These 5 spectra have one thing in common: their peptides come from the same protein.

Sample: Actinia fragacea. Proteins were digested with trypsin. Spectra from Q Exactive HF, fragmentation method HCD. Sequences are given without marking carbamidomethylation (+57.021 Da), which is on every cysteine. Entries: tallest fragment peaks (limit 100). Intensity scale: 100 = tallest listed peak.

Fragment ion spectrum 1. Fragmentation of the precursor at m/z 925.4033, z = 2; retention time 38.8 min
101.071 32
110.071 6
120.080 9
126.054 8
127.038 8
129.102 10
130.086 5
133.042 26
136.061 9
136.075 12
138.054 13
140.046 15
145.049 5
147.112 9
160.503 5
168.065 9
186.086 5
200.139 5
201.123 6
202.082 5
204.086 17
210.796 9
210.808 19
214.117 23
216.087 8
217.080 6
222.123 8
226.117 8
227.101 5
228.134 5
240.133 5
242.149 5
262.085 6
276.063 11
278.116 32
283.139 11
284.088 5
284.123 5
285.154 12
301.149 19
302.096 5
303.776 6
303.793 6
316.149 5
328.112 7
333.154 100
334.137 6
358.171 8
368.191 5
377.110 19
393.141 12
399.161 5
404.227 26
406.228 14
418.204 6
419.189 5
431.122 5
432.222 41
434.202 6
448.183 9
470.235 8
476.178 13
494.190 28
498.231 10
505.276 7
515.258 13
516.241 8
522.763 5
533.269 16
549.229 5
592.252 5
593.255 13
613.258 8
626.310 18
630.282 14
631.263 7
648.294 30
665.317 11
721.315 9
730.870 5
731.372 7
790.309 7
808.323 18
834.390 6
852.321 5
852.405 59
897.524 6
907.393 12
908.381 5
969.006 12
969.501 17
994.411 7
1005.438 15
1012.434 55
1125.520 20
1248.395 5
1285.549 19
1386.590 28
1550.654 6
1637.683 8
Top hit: VNSYTCLCPEGYTGTK
Confidence in the match: 0.99
Close rivals: none
Fragment ions: 129.102 y1-H2O | 130.086 y1-NH3 | 133.042 imm. C(cam) | 136.075 imm. Y | 147.112 y1 | 214.117 b2 | 283.139 b3-H2O | 284.123 b3-NH3 | 301.149 b3 | 406.228 y4 | 626.310 y6 | 834.390 y8-H2O | 852.405 y8 | 1012.434 y9 | 1125.520 y10 | 1285.549 y11 | 1386.590 y12

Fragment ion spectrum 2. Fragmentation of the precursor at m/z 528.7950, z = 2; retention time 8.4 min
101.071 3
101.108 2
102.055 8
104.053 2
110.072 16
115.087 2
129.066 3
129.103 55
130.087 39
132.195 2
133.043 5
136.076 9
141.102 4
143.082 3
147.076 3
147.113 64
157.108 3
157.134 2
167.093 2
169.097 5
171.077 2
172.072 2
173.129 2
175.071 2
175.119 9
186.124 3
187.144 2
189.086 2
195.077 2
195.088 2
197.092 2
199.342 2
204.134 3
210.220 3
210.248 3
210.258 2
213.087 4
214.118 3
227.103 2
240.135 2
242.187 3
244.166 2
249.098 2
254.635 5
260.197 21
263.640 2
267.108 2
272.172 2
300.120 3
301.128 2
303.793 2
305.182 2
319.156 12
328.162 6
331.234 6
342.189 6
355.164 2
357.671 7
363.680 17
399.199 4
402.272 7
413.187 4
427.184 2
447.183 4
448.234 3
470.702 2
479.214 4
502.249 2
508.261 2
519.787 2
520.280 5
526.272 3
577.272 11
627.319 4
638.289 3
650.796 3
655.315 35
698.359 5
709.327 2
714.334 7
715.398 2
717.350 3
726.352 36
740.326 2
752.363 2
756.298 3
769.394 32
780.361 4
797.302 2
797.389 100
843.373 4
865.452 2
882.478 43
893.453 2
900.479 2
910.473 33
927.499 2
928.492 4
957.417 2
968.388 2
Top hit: RANPSEAAIK
Confidence in the match: 0.99
Close rivals: none
Fragment ions: 101.108 imm. K | 102.055 imm. E | 115.087 int AA-CO | 129.103 y1-H2O | 130.087 y1-NH3 | 143.082 int AA | 147.113 y1 | 242.187 y2-H2O | 254.635 b5-H2O++ | 260.197 y2 | 263.640 b5++ | 319.156 b6-H2O++ | 328.162 b6++ | 331.234 y3 | 342.189 b3 | 355.164 b7-NH3++ | 363.680 b7++ | 399.199 b8++ | 402.272 y4 | 508.261 b5-H2O | 519.787 parent-H2O++ | 520.280 parent-NH3++ | 526.272 b5 | 627.319 a6 | 638.289 b6-NH3 | 655.315 b6 | 698.359 a7 | 709.327 b7-NH3 | 715.398 y7 | 726.352 b7 | 769.394 a8 | 780.361 b8-NH3 | 797.389 b8 | 882.478 a9 | 893.453 b9-NH3 | 900.479 y9 | 910.473 b9

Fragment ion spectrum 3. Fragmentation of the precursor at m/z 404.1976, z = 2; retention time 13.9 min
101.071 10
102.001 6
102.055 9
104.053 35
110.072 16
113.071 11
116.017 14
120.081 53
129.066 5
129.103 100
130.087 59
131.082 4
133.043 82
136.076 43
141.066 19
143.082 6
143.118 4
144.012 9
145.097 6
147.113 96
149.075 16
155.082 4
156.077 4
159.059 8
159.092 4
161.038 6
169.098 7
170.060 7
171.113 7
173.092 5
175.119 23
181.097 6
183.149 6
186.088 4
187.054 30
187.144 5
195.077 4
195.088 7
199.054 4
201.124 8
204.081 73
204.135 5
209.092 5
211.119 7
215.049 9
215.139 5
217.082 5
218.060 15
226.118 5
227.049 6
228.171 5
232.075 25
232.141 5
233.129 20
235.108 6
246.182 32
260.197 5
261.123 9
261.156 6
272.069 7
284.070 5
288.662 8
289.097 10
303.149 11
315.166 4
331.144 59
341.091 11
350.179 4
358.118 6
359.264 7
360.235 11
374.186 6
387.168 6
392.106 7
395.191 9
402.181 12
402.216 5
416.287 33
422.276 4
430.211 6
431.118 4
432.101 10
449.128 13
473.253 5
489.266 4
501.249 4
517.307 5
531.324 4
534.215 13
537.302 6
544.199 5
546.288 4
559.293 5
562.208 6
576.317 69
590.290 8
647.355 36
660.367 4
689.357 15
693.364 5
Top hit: CACGLVK
Confidence in the match: 0.99
Close rivals: none
Fragment ions: 129.103 y1-H2O | 130.087 y1-NH3 | 133.043 a1 | 147.113 y1 | 204.081 a2 | 228.171 y2-H2O | 232.075 b2 | 246.182 y2 | 288.662 y5++ | 289.097 int ACG | 331.144 int CGL | 359.264 y3 | 392.106 b3 | 395.191 parent-H2O++ | 402.181 int ACGL | 416.287 y4 | 430.211 int CGLV | 431.118 b4-H2O | 449.128 b4 | 534.215 a5 | 544.199 b5-H2O | 559.293 y5-NH3 | 562.208 b5 | 576.317 y5 | 647.355 y6

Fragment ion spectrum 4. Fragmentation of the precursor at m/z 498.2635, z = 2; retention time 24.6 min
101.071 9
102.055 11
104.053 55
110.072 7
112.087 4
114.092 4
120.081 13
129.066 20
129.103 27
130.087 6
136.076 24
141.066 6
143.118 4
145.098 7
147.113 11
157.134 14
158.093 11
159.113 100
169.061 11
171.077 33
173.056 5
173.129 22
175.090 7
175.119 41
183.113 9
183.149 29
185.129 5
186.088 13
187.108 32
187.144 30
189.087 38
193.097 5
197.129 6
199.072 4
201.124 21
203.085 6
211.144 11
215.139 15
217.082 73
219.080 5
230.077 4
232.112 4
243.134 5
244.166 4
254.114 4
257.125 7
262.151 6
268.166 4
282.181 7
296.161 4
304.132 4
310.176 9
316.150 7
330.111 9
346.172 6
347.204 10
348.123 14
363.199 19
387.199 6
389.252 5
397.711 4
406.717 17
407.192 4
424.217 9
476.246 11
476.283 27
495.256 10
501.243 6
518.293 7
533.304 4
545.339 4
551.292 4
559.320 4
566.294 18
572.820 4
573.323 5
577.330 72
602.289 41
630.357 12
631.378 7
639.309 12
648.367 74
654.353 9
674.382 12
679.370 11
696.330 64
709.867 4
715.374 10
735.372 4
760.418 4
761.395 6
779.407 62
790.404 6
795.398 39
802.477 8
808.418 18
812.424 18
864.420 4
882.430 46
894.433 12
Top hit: ISVGYEATR
Confidence in the match: 0.99
Close rivals: none
Fragment ions: 102.055 imm. E | 112.087 imm. R-NH3 | 136.076 imm. Y | 158.093 y1-NH3 | 173.129 a2 | 175.119 y1 | 183.113 b2-H2O | 201.124 b2 | 282.181 b3-H2O | 347.204 y3 | 407.192 int SVGY | 476.246 y4 | 639.309 y5 | 696.330 y6 | 795.398 y7 | 864.420 y8-H2O | 882.430 y8
Further peaks fit a co-eluting peptide: TDMATLTSR/2 at m/z 498.25, with 217.082 b2 | 262.151 y2 | 348.123 b3 | 363.199 y3 | 476.283 y4 | 577.330 y5 | 648.367 y6 | 779.407 y7 | 894.433 y8

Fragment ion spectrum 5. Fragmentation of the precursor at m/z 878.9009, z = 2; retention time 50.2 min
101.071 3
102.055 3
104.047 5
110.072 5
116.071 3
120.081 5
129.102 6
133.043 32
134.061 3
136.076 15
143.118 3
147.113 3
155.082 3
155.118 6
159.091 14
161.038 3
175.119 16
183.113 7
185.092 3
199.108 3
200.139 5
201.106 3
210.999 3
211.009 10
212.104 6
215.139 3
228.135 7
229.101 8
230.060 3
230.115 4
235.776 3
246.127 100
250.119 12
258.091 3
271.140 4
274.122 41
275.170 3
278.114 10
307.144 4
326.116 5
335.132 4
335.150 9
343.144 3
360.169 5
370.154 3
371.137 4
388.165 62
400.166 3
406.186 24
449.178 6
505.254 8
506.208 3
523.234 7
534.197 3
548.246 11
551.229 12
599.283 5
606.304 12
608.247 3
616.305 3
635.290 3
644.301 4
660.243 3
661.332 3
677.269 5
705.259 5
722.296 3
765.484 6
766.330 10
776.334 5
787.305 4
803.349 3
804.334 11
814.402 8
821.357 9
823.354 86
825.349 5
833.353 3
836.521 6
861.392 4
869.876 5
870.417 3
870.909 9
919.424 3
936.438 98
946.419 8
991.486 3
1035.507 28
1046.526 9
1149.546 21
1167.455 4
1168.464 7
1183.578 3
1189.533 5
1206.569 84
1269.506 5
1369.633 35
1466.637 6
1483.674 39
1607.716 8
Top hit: CINYGNVLGCTVACR
Confidence in the match: 0.99
Close rivals: none
Fragment ions: 133.043 a1 | 136.076 imm. Y | 175.119 y1 | 200.139 int IN-CO | 228.135 int IN | 246.127 a2 | 250.119 int NY-CO | 271.140 int GNV | 274.122 b2 | 278.114 int NY | 335.132 int NYG | 335.150 y2 | 360.169 a3 | 370.154 b3-H2O | 371.137 b3-NH3 | 388.165 b3 | 406.186 y3 | 449.178 int NYGN | 505.254 y4 | 523.234 a4 | 534.197 b4-NH3 | 551.229 b4 | 606.304 y5 | 608.247 b5 | 705.259 b6-NH3 | 722.296 b6 | 766.330 y6 | 803.349 b7-H2O | 804.334 b7-NH3 | 821.357 b7 | 823.354 y7 | 919.424 y8-NH3 | 936.438 y8 | 1035.507 y9 | 1149.546 y10 | 1189.533 y11-NH3 | 1206.569 y11 | 1369.633 y12 | 1466.637 y13-NH3 | 1483.674 y13

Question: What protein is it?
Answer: Sushi, von Willebrand factor type A, EGF and pentraxin domain-containing protein 1-like (LOC116298780, A0A6P8ID34, Actinia tenebrosa).